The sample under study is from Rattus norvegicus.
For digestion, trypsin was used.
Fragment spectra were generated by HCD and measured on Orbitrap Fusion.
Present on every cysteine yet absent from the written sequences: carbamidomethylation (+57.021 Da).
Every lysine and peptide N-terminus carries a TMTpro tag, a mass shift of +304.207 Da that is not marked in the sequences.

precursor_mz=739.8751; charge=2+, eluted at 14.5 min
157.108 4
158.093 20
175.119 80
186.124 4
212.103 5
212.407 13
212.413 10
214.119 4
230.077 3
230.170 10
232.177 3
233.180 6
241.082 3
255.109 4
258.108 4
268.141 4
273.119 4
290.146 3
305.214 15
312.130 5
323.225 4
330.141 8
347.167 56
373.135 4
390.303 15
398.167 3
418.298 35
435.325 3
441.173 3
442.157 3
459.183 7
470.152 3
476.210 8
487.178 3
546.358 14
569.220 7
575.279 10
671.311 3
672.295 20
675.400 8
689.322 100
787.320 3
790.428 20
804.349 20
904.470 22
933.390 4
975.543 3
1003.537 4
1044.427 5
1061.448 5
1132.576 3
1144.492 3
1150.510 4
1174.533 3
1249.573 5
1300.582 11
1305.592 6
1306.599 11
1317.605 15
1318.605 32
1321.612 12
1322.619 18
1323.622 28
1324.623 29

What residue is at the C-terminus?
That is arginine (R).

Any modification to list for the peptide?
Nope.

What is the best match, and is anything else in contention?
* LQEDNVEGDR: 0.99

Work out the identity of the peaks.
{"y1-H2O": 157.108, "y1-NH3": 158.093, "y1": 175.119, "int NV-CO": 186.124, "int NV": 214.119, "int DN": 230.077, "int QE": 258.108, "y2-NH3": 273.119, "y2": 290.146, "tag ion": 305.214, "y3-NH3": 330.141, "y3": 347.167, "int QED": 373.135, "a1": 390.303, "b1": 418.298, "y4-NH3": 459.183, "y4": 476.210, "int QEDN": 487.178, "b2": 546.358, "y5": 575.279, "y6-H2O": 671.311, "y6-NH3": 672.295, "b3": 675.400, "y6": 689.322, "y7-NH3": 787.320, "b4": 790.428, "y7": 804.349, "b5": 904.470, "y8": 933.390, "a6": 975.543, "b6": 1003.537, "y9-NH3": 1044.427, "y9": 1061.448, "b7": 1132.576}

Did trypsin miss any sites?
None present.

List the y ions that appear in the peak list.
y1, y2, y3, y4, y5, y6, y7, y8 and y9.

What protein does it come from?
Nucleoporin 205 (Nup205, A0A8I5ZJ67), residues 1774 to 1783.